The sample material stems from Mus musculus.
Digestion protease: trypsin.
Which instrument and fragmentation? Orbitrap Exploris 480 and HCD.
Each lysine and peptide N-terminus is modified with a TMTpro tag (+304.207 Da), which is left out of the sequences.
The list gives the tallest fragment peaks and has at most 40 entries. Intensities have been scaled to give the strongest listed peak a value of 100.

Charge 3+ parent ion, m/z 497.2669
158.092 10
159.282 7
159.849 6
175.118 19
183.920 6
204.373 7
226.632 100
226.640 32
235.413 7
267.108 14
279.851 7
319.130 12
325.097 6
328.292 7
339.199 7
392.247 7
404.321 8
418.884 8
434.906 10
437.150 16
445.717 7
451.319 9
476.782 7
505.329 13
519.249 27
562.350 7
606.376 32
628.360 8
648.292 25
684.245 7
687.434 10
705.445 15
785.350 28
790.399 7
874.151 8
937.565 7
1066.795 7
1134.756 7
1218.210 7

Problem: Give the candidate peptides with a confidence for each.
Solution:
  SITVHEGESAR | 99%

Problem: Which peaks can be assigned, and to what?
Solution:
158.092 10 y1-17
159.282 7 n/a
159.849 6 n/a
175.118 19 y1
183.920 6 n/a
204.373 7 n/a
226.632 100 n/a
226.640 32 n/a
235.413 7 n/a
267.108 14 n/a
279.851 7 n/a
319.130 12 n/a
325.097 6 n/a
328.292 7 n/a
339.199 7 n/a
392.247 7 b1
404.321 8 n/a
418.884 8 n/a
434.906 10 n/a
437.150 16 n/a
445.717 7 n/a
451.319 9 n/a
476.782 7 n/a
505.329 13 b2
519.249 27 y5
562.350 7 n/a
606.376 32 b3
628.360 8 n/a
648.292 25 y6
684.245 7 n/a
687.434 10 b4-18
705.445 15 b4
785.350 28 y7
790.399 7 n/a
874.151 8 n/a
937.565 7 n/a
1066.795 7 n/a
1134.756 7 n/a
1218.210 7 n/a

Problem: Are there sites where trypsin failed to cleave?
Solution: There are none.

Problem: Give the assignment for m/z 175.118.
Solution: m/z 175.118 is assigned as y1, that is, the last residue (R), charge 1+.